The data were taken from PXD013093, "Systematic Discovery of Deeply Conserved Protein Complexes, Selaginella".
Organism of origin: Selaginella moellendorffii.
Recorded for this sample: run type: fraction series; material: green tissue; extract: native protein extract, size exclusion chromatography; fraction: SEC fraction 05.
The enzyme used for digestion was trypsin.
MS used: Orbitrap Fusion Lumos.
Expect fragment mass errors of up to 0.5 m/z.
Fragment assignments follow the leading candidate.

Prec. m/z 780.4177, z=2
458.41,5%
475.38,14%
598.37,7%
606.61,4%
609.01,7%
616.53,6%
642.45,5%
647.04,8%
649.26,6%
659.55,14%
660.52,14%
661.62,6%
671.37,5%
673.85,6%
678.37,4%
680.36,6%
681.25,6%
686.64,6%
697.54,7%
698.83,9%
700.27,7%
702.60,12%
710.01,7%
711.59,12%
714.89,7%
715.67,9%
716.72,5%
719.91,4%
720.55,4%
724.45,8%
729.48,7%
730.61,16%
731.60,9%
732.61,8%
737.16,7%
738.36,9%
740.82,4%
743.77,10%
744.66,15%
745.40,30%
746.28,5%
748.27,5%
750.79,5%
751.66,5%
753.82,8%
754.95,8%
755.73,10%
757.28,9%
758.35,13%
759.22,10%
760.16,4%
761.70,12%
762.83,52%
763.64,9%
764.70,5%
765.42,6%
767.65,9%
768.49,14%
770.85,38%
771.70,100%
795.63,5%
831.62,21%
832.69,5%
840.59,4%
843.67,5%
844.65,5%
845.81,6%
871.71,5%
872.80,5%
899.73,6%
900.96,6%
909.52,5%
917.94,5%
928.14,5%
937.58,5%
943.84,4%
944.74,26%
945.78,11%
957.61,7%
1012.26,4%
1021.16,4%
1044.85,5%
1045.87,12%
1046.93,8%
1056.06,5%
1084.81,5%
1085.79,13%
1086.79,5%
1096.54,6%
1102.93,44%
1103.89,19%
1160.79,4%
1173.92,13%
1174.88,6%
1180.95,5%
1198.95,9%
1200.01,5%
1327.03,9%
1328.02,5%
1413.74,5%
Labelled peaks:
475.38: y4
616.53: b7
702.60: y6
711.59: b8-18
729.48: b8
771.70: precursor-18^2+
831.62: y7
832.69: y7 isotope
840.59: b9-18
944.74: y8
945.78: y8 isotope
1045.87: y9
1046.93: y9 isotope
1084.81: y10-18
1085.79: b11
1086.79: b11 isotope
1102.93: y10
1103.89: y10 isotope
1173.92: y11
1174.88: y11 isotope
1180.95: b12-18
1198.95: b12
1200.01: b12 isotope
1327.03: b13
1328.02: b13 isotope
Proposed peptide: IGDTAGTLENIIQSK
ID confidence: almost certain
PTMs: none
Formula: C66H114N18O25
Explained intensity: 38%
Cleavages seen: 9 of 14
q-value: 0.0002
Observed mass: 1558.821 Da
Residues whose order the peaks leave open: I1-T4, N10-I11, S14-K15